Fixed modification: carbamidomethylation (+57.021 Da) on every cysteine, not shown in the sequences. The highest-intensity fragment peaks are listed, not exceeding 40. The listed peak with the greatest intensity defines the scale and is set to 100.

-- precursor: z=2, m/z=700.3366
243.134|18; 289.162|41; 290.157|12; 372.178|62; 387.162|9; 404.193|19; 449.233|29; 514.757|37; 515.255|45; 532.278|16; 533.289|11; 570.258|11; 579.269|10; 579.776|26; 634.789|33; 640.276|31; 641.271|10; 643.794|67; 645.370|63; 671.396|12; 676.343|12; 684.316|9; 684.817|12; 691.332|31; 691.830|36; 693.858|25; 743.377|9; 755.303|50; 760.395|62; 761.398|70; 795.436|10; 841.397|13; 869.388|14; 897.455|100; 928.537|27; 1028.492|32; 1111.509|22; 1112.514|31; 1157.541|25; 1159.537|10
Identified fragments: 243.134 [b2] | 289.162 [y2] | 372.178 [b3] | 387.162 [y3-17] | 404.193 [y3] | 449.233 [y7^2] | 514.757 [y8^2] | 515.255 [y4-17] | 532.278 [y4] | 570.258 [y9-18^2] | 579.269 [y9^2] | 634.789 [y10-18^2] | 640.276 [b5] | 643.794 [y10^2] | 645.370 [y5] | 691.332 [p-18^2] | 691.830 [p-17^2] | 743.377 [y6-17] | 755.303 [b6] | 760.395 [y6] | 897.455 [y7] | 1028.492 [y8] | 1111.509 [b9] | 1157.541 [y9]
Putative peptide: IEEMHDLKDNR [0.99]
PTMs: none; Molecular formula: C57H94N18O21S; Theoretical neutral mass: 1398.6562 Da; Matched intensity: 74%; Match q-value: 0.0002; Precursor neutral mass: 1398.659 Da; Residues whose order the peaks leave open: N10-R11

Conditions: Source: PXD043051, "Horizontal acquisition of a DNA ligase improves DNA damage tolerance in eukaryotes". Sample from Adineta vaga. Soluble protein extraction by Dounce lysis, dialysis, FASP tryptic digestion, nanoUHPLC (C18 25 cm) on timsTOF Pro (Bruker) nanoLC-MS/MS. The sample: material: whole animal soluble protein extract. Peptides were produced with trypsin as the protease. Recorded on timsTOF Pro.